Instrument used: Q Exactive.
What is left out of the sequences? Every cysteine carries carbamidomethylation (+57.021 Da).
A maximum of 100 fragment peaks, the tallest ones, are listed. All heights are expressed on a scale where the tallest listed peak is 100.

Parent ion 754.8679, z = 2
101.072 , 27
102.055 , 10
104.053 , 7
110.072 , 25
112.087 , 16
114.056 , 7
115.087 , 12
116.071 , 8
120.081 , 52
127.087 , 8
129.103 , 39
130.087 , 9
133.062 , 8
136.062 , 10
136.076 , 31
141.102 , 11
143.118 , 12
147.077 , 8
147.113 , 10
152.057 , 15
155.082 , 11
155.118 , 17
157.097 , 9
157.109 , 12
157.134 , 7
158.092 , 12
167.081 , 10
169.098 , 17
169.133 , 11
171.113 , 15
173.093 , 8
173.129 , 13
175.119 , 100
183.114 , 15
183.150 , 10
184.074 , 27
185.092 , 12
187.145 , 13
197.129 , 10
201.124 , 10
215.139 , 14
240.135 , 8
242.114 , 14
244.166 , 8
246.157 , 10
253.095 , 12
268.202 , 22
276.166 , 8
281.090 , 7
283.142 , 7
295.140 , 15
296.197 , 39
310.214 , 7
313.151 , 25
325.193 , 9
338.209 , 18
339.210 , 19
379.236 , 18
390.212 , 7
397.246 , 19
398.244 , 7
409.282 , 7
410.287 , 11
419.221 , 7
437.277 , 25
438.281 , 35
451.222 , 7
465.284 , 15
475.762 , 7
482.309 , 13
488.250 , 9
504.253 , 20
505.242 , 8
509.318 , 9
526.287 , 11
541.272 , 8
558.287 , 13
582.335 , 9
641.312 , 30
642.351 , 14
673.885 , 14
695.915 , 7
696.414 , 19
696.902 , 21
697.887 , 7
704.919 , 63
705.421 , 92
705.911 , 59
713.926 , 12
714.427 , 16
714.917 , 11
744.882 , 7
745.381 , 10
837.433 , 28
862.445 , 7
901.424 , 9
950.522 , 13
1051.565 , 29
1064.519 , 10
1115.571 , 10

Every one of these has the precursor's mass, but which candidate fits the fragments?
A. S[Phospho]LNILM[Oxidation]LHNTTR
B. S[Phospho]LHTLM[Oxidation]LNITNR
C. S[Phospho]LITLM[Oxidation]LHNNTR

Candidate C, S[Phospho]LITLM[Oxidation]LHNNTR.

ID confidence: confident
Peak labels: 104.05 = immonium M; 110.07 = immonium H; 112.09 = immonium R-NH3; 157.11 = y1-H2O; 158.09 = y1-NH3; 175.12 = y1; 183.11 = b2-H3PO4; 253.10 = a2; 276.17 = y2; 281.09 = b2; 296.20 = b3-H3PO4; 390.21 = y3; 397.25 = b4-H3PO4; 398.24 = b4-H3PO4 isotope; 419.22 = y7-CH4SO(2+); 451.22 = y7(2+); 504.25 = y4; 526.29 = y9-CH4SO(2+); 558.29 = y9(2+); 641.31 = y5; 837.43 = y7-CH4SO; 901.42 = y7; 950.52 = y8-CH4SO; 1051.57 = y9-CH4SO; 1115.57 = y9